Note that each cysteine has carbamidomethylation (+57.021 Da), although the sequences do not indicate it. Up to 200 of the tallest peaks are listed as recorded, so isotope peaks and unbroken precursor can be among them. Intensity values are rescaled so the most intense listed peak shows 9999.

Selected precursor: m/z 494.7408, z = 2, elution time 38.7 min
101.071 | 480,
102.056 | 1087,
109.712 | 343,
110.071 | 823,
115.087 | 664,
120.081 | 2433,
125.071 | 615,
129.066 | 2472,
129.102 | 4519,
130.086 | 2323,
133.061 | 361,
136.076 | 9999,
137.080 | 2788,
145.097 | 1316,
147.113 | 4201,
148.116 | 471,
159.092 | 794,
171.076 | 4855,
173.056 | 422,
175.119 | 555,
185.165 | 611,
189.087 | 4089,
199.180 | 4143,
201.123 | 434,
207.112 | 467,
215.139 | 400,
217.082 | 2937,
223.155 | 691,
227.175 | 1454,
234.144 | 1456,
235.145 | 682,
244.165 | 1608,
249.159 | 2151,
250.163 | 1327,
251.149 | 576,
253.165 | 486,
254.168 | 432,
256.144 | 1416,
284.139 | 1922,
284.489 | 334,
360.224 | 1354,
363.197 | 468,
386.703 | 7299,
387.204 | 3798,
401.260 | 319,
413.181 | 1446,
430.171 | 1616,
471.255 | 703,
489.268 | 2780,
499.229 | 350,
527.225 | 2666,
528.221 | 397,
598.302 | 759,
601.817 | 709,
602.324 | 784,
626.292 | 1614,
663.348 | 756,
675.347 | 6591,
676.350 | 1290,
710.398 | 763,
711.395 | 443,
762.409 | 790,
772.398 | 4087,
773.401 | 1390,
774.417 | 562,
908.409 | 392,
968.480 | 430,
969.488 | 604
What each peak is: y1 +K at 147.113; y3 +NV at 360.224; y4 +E at 489.268; y5 +W at 675.347; y6 +P at 772.398; y6++ at 386.703; b2 +TD at 217.082; y1-H2O at 129.102; y1-NH3 at 130.086; y4-H2O at 471.255; a2 at 189.087; PWE internal at 413.181; WEN internal at 430.171; PWEN internal at 527.225; PWENV internal at 626.292; imm(E) at 102.056; imm(W) at 159.092; y1 13C at 148.116; y6++ 13C at 387.204; y5 13C at 676.350; y6 13C at 773.401
ID: TDPWENVK (very high)
Modifications: none
Molecular formula: C44H65N11O15
Mass error: +0.9 ppm
Intensity explained: 50%
Backbone bonds with an ion: 5 of 7
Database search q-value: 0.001
Source protein: Quinol oxidase subunit 2 (qoxA, A0AAP3YD75)
Residues: 302-309
Precursor neutral mass: 987.467 Da
Residues whose order the peaks leave open: T1-D2, N6-V7

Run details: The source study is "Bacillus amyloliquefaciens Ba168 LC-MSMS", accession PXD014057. The sample is from Bacillus amyloliquefaciens. Conditions of this sample: strain: Ba168 (CGMCC 6462); material: culture supernatant proteins; medium: inorganic nitrogen medium (glucose, ammonium sulfate); time: 72 h; extract: ammonium sulfate precipitate, tryptic digest. The enzyme used for digestion was trypsin. MS used: Q Exactive.